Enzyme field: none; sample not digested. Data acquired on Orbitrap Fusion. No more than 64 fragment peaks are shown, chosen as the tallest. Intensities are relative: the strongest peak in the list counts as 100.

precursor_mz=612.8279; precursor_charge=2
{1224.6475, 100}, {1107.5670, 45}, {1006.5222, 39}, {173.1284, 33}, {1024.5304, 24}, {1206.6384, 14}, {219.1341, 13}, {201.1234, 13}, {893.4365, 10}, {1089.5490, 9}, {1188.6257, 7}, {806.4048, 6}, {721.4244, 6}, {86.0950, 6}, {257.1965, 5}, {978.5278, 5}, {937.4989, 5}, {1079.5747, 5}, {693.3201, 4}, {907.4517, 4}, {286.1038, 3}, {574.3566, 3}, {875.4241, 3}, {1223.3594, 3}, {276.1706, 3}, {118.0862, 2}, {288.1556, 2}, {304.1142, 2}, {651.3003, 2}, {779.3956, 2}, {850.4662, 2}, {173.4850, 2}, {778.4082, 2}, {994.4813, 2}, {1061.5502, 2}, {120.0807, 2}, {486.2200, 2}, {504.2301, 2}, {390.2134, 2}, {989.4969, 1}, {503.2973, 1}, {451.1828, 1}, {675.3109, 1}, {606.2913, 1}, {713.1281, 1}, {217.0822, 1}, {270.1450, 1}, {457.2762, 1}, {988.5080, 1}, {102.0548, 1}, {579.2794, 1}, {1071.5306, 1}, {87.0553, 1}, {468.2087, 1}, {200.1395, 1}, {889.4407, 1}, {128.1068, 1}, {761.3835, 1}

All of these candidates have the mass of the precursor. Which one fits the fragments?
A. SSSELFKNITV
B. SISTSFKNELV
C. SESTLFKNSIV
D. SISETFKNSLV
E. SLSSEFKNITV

Option E. Matched b and y ions by option: 10 for A, 7 for B, 6 for C, 8 for D and 15 for E.

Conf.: firm
Annotation: precursor (1224.6475), b10 (1107.5670), b9 (1006.5222), a2 (173.1284), y9 (1024.5304), y2 (219.1341), b2 (201.1234), b8 (893.4365), b10-H2O (1089.5490), y6 (721.4244), immonium L/I (86.0950), a9 (978.5278), y8 (937.4989), a10 (1079.5747), SSE-H2O internal (286.1038), y5 (574.3566), b8-H2O (875.4241), FK internal (276.1706), y1 (118.0862), b3 (288.1556), SSE internal (304.1142), b6 (651.3003), b7 (779.3956), y7 (850.4662), immonium F (120.0807), b5-H2O (486.2200), b5 (504.2301), FKN internal (390.2134), b9-NH3 (989.4969), FKNI internal (503.2973), SSEF internal (451.1828), SE internal (217.0822), b3-H2O (270.1450), KNIT internal (457.2762), b9-H2O (988.5080), immonium E (102.0548), immonium N (87.0553), b7-H2O (761.3835)